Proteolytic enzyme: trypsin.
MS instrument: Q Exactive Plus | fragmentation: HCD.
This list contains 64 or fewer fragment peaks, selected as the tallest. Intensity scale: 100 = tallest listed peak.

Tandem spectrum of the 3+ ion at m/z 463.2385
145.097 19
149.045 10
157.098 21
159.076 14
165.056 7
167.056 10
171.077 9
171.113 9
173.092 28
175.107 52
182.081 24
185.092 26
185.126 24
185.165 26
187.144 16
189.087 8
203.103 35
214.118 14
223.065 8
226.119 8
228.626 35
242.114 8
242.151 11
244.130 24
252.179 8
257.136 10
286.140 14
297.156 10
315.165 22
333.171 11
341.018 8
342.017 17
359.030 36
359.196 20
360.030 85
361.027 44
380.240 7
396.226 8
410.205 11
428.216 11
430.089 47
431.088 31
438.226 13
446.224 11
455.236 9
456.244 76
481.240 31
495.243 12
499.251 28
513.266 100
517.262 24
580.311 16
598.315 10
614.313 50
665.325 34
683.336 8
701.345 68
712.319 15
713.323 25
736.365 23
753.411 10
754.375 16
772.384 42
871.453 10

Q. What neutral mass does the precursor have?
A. 1386.694 Da, found by subtracting 1.00728 from the m/z and multiplying the difference by 3.

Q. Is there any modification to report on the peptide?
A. Yes. Modification(s): a heavy SILAC label on R15.

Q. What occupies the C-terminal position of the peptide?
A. It is arginine (R).

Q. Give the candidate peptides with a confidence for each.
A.
1. TTTAAAVASTGPSSR(+10)	high

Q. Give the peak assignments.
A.
mz,ion
185.13,y1
456.24,y4
228.63,y4^2+
513.27,y5
257.14,y5^2+
614.31,y6
701.35,y7
772.38,y8
871.45,y9
203.10,b2
446.22,b5
517.26,b6
683.34,y7-H2O
754.38,y8-H2O
185.09,b2-H2O
286.14,b3-H2O
428.22,b5-H2O
499.25,b6-H2O
598.32,b7-H2O
175.11,a2
145.10,int TA-CO
159.08,int AS
171.08,int ST-H2O
171.11,int AV
173.09,int TA
189.09,int ST
214.12,int AAA
226.12,int TAA-H2O
242.11,int GPS
242.15,int AAV
244.13,int TAA
315.17,int TAAA

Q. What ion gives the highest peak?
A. That's y5 at m/z 513.266, in other words the last 5 residues (GPSSR), charge 1+.

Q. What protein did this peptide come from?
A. Microtubule-associated protein 4 (MAP4, P27816), residues 810 to 824.

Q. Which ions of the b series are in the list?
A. b2, b5 and b6.

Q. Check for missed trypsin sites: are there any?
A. None were missed.